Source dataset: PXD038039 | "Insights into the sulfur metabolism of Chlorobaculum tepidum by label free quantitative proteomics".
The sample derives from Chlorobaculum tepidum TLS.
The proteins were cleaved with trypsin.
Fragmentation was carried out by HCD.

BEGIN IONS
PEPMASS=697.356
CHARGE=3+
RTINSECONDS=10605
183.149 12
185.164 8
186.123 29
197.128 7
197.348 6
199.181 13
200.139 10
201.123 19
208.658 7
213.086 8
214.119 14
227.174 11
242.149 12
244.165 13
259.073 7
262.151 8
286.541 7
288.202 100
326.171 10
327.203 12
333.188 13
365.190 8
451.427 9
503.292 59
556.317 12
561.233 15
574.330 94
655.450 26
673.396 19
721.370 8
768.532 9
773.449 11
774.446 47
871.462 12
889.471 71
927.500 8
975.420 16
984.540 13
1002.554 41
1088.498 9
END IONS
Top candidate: GEM(+15.99)NLGSVGNLLDTVAGIASR 99%
Mods: oxidation on M3
Formula: C86H148N26O32S
Theoretical neutral mass: 2089.0474 Da
Explained intensity: 60%
Protein match: MoaA/nifB/pqqE family protein (CT1440, Q8KCI1)
Order taken from the database: G1-L5, G6-N10, G17-I18, S20-R21
Annotated peaks: 262.151 -> y2; 333.188 -> y3; 503.292 -> y5; 574.330 -> y6; 673.396 -> y7; 774.446 -> y8; 889.471 -> y9; 1002.554 -> y10; 561.233 -> b5; 975.420 -> b10; 1088.498 -> b11; 556.317 -> y6-H2O; 871.462 -> y9-H2O; 984.540 -> y10-H2O; 199.181 -> internal LL-CO; 201.123 -> internal TV; 227.174 -> internal LL; 242.149 -> internal AGI